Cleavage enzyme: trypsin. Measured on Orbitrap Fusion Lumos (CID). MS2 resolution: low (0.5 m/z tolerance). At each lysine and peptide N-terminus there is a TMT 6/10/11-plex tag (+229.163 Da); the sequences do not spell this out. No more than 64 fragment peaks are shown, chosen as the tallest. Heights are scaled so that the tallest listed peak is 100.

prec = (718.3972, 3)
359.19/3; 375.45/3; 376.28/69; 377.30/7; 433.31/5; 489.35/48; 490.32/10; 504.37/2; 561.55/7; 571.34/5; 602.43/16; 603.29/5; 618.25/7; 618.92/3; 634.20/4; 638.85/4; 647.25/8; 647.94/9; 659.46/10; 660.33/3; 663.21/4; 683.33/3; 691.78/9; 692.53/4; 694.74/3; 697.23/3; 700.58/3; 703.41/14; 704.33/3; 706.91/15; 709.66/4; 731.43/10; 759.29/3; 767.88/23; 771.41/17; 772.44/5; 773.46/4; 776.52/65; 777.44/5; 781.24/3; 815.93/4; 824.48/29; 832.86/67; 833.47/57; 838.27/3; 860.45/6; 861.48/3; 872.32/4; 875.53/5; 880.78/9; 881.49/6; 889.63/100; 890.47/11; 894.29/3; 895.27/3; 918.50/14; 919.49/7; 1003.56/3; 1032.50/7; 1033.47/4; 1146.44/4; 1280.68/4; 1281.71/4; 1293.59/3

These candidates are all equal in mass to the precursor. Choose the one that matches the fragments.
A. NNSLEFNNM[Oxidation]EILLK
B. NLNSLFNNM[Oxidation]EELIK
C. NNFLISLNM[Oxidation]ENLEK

Best fit: B
Compare the matched b and y ions: 3 for A, 15 for B and 6 for C.

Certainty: 99%
Assignments: 359.19 [y1-17] | 376.28 [y1] | 377.30 [y1+i] | 489.35 [y2] | 490.32 [y2+i] | 571.34 [b3] | 602.43 [y3] | 603.29 [y3+i] | 618.25 [y8^2] | 647.25 [b9^2] | 691.78 [y9^2] | 731.43 [y4] | 771.41 [b5] | 772.44 [b5+i] | 776.52 [b11^2] | 832.86 [b12^2] | 860.45 [y5] | 861.48 [y5+i] | 889.63 [b13^2] | 918.50 [b6] | 919.49 [b6+i] | 1032.50 [b7] | 1033.47 [b7+i] | 1293.59 [b9]